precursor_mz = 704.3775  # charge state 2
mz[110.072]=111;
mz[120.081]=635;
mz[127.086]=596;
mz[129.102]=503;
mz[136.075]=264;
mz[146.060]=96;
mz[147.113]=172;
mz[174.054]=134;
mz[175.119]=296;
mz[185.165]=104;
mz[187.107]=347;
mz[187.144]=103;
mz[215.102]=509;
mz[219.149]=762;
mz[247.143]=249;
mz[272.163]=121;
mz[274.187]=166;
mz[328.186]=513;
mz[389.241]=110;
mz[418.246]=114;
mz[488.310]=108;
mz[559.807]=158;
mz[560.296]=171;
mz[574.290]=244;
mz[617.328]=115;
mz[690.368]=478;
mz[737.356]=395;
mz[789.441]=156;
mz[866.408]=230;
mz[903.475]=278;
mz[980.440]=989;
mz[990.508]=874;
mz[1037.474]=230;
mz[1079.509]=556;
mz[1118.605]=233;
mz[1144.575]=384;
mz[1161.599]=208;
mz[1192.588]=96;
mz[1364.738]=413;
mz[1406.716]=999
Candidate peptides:
  FVK(carb)SNVSDVLEK (confidence 0.90)
Precursor mass error: -0.1 ppm | Matched intensity: 42% | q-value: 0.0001 | Measured neutral mass: 1406.740 Da | Residues whose order the peaks leave open: F1-V2, S7-D8, L10-E11
Peaks accounted for: 147.113 y1, 389.241 y3, 488.310 y4, 690.368 y6, 789.441 y7, 903.475 y8, 990.508 y9, 1161.599 y10, 247.143 b2, 418.246 b3, 129.102 y1-H2O, 1144.575 y10-NH3, 219.149 a2, 328.186 internal DVL, 120.081 imm F

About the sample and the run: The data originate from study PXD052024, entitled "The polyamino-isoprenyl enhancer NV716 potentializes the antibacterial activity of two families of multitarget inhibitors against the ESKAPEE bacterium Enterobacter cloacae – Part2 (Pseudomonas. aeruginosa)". Species sampled: Pseudomonas aeruginosa BWHPSA046. Experimental condition: strain: PAO1; material: total cell lysate; extract: streptavidin enrichment of desthiobiotin-clicked proteins. Enzyme used for proteolysis: trypsin. The instrument used was Q Exactive Plus. Processing: isotope clusters collapsed and converted to charge 1; other peaks left as measured.